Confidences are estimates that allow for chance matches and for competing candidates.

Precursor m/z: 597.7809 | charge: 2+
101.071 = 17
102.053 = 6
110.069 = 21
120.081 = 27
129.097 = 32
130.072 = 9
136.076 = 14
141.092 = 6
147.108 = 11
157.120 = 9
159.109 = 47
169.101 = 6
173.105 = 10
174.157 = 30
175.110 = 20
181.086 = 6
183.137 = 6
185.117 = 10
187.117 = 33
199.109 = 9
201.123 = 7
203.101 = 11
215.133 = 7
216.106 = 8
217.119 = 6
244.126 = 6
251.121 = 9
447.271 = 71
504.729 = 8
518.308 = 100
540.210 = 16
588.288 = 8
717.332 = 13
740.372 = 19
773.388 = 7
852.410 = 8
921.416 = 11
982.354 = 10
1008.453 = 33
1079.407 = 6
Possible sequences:
#1 SVSGFEEFHR 80%
Fragment ions:
110.069 H immonium
120.081 F immonium
504.729 y8++
588.288 y4
717.332 y5
921.416 y7
1008.453 y8

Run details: Sample origin: Homo sapiens. Conditions of this sample: material: saliva. Proteins were cut into peptides with trypsin. The measurements were made on Q Exactive.